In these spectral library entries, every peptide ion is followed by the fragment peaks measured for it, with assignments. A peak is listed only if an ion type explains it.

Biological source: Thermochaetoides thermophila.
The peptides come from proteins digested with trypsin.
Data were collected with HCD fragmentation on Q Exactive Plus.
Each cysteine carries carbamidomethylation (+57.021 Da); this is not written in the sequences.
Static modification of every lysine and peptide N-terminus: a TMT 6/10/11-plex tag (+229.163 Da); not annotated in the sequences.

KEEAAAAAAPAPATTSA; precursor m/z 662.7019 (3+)
141.102 111 AP-CO internal
159.076 14 y2-H2O
161.092 16 TS-CO internal
169.097 188 AP internal
171.077 22 TS-H2O internal
173.092 11 AT internal
175.108 17 TT-CO internal
177.087 57 y2
185.092 68 TT-H2O internal
189.087 41 TS internal
203.103 22 TT internal
230.170 83 cleaved tag
240.134 37 AAP internal
252.134 145 PAT-H2O internal
266.150 23 PAP internal
270.145 77 PAT internal
272.124 12 EAA internal
278.135 19 y3
337.187 44 APAP internal
343.161 26 EAAA internal
371.193 17 PATT internal
423.259 21 b3++
458.777 18 b4++
494.298 65 b5++
529.263 17 y6-H2O
529.816 205 b6++
547.272 58 y6
565.335 506 b7++
587.428 12 b1
600.854 825 b8++
627.368 15 b9-H2O++
636.372 999 b9++
684.901 42 b10++
720.418 241 b11++
987.588 33 b5
1058.626 40 b6
1129.665 56 b7
1200.702 78 b8
1271.738 127 b9
How sure: almost certain, 99%

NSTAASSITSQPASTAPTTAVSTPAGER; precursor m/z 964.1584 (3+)
101.070 31 Imm-Q
141.102 69 PA-CO internal
169.097 123 PA internal
175.119 140 y1
181.097 47 y3++
216.097 33 SQ internal
230.113 36 AAS internal
230.170 102 cleaved tag
238.118 53 PAS-H2O internal
256.129 100 PAS internal
302.169 35 SIT internal
317.145 50 TSQ internal
371.192 58 TAPT internal
373.207 40 TTAV internal
529.273 185 y5
557.291 40 PTTAVS internal
603.330 172 b4
630.322 73 y6
674.368 184 b5
717.354 201 y7
743.388 52 b6-H2O
761.400 158 b6
816.421 138 y8
830.423 268 b7-H2O
848.432 360 b7
862.436 32 y18-H2O++
887.459 109 y9
933.519 44 a8
943.509 117 b8-H2O
961.517 232 b8
988.504 76 y10
1044.549 42 b9-H2O
1062.564 160 b9
1089.553 70 y11
1131.592 71 b10-H2O
1149.602 109 b10
1168.599 49 y12-H2O
1186.607 999 y12
1249.663 42 a11
1257.643 175 y13
1259.648 143 b11-H2O
1277.657 272 b11
1358.693 91 y14
1613.815 154 y17
How sure: almost certain, 99%

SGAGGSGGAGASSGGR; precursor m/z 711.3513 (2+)
158.092 234 y1-NH3
175.118 379 y1
215.114 95 y2-NH3
230.170 999 cleaved tag
289.163 94 y3
289.206 152 a1
317.202 343 b1
359.168 112 y4-NH3
374.223 139 b2
417.266 136 a3
445.261 264 b3
463.222 114 y5
502.282 116 b4
574.261 101 y7-NH3
646.338 152 b6
702.346 853 parent-H2O++
760.380 239 b8
776.364 144 y10
831.416 354 b9
863.395 125 y11
888.437 405 b10
920.422 271 y12
931.476 96 a11
959.467 413 b11
977.440 457 y13
1046.504 336 b12
1048.479 177 y14
1105.495 571 y15
1133.542 93 b13
How sure: almost certain, 99%

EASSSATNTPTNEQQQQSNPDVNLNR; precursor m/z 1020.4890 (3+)
101.071 71 Imm-Q
175.119 222 y1
199.108 55 TP internal
212.103 39 NP internal
213.088 42 PD internal
216.098 81 TN internal
230.171 204 cleaved tag
257.125 79 QQ internal
272.135 40 y2-NH3
289.162 145 y2
313.151 54 NTP internal
359.213 82 b1
385.182 43 QQQ internal
402.247 80 y3
414.197 55 TNTP internal
430.249 76 b2
442.193 115 PTNE internal
516.289 438 y4
539.283 43 PDVNL internal
570.253 98 PTNEQ internal
586.302 44 b4-H2O
604.316 109 b4
615.357 448 y5
673.336 71 b5-H2O
691.347 191 b5
697.841 43 y12-H2O++
698.313 87 PTNEQQ internal
730.384 50 y6
734.392 45 a6
744.374 45 b6-H2O
762.385 282 b6
810.417 101 y7-NH3
827.439 999 y7
845.423 99 b7-H2O
863.431 338 b7
941.481 274 y8
949.482 99 a8
959.462 64 b8-H2O
977.475 555 b8
1011.489 46 y9-NH3
1028.513 393 y9
1050.527 146 a9
1060.513 117 b9-H2O
1078.523 654 b9
1139.545 83 y10-NH3
1156.572 265 y10
1158.557 42 b10-NH3
1276.628 43 b11
1284.629 150 y11
1390.659 60 b12
1395.665 56 y12-NH3
1412.693 80 y12
1519.719 40 b13
1540.743 40 y13
How sure: almost certain, 99%